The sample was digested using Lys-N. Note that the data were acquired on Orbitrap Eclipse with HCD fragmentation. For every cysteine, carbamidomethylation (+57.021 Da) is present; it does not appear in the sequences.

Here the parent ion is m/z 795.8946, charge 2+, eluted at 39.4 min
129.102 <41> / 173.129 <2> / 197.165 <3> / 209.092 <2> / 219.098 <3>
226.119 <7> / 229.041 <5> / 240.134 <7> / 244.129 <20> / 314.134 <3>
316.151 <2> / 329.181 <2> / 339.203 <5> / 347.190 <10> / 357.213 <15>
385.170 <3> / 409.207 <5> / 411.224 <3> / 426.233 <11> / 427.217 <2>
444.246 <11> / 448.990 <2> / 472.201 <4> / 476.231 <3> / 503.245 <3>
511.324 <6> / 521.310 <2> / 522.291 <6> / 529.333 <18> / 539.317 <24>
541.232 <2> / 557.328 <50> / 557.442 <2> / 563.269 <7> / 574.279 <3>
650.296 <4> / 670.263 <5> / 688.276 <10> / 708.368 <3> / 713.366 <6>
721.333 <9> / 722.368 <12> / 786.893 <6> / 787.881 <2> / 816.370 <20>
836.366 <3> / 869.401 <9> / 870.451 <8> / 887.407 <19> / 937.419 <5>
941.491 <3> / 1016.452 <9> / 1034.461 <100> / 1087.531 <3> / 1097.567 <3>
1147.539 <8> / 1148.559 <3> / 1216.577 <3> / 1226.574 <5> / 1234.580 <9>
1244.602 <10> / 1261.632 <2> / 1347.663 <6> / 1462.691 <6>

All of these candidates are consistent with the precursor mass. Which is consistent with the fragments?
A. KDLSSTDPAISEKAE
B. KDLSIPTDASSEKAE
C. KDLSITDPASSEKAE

Answer: B (KDLSIPTDASSEKAE).

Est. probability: 99%
Labelled peaks:
ion	m/z
y2	219.10
b2-H2O	226.12
b2	244.13
int. PTD	314.13
int. DLS	316.15
y3-H2O	329.18
b3-H2O	339.20
y3	347.19
b3	357.21
int. PTDA	385.17
b4-H2O	426.23
b4-NH3	427.22
b4	444.25
int. PTDAS	472.20
y4	476.23
a5	529.33
b5-H2O	539.32
b5	557.33
y5	563.27
y11 2+	574.28
y6	650.30
b14-H2O 2+	713.37
y7	721.33
b14 2+	722.37
parent-H2O 2+	786.89
y8	836.37
b8	870.45
y9	937.42
b9	941.49
y10-H2O	1016.45
y10	1034.46
y11	1147.54
y12-H2O	1216.58
b12-H2O	1226.57
y12	1234.58
b12	1244.60
y13	1347.66
y14	1462.69